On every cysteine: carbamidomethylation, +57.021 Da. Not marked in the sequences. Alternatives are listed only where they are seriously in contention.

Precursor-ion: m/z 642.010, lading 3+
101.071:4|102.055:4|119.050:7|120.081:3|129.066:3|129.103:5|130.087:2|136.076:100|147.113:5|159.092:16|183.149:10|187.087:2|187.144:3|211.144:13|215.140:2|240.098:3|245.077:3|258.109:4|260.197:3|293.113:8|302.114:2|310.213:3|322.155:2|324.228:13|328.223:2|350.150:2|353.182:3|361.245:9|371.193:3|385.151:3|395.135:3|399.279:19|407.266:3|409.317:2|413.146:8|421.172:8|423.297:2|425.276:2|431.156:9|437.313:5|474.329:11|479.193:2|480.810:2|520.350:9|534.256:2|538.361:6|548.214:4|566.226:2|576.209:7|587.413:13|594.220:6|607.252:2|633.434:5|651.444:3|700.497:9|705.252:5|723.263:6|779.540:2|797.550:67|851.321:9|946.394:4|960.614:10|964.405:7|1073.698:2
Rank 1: EDWYEQLYPLILTLK (99%)
PTMs: none
Molecular formula: C93H138N18O26
Matched intensity: 90%
Bonds covered: 13 of 14
Source protein: Inositol polyphosphate 4-phosphatase type II (INPP4B, O15327)
Residues: 574-588
Protein's organism: Homo sapiens
Neutral mass: 1923.008 Da
Explained peaks: 101.071 -> Imm-Q | 102.055 -> a1+ | 129.103 -> y1-H2O+ | 130.087 -> y1-NH3+ | 136.076 -> Imm-Y | 147.113 -> y1+ | 159.092 -> Imm-W | 183.149 -> internal PL-CO | 187.144 -> internal LT-CO | 211.144 -> internal PL | 215.140 -> internal LT | 240.098 -> internal EQ-H2O | 245.077 -> b2+ | 258.109 -> internal EQ | 260.197 -> y2+ | 293.113 -> internal YE | 302.114 -> internal DW | 310.213 -> internal ILT-H2O | 322.155 -> internal WY-CO | 324.228 -> internal PLI | 328.223 -> internal ILT | 350.150 -> internal WY | 353.182 -> internal EQL-H2O | 361.245 -> y3+ | 371.193 -> internal EQL | 399.279 -> y7++ | 413.146 -> b3-H2O+ | 421.172 -> internal YEQ | 431.156 -> b3+ | 437.313 -> internal PLIL | 474.329 -> y4+ | 479.193 -> internal WYE | 480.810 -> y8++ | 534.256 -> internal YEQL | 538.361 -> internal PLILT | 566.226 -> a4+ | 576.209 -> b4-H2O+ | 587.413 -> y5+ | 594.220 -> b4+ | 607.252 -> internal WYEQ | 651.444 -> internal PLILTL | 700.497 -> y6+ | 705.252 -> b5-H2O+ | 723.263 -> b5+ | 779.540 -> y7-H2O+ | 797.550 -> y7+ | 851.321 -> b6+ | 946.394 -> b7-H2O+ | 960.614 -> y8+ | 964.405 -> b7+ | 1073.698 -> y9+

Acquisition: Taxonomy: Homo sapiens. The sample was digested using trypsin. Ion dissociation was performed by HCD.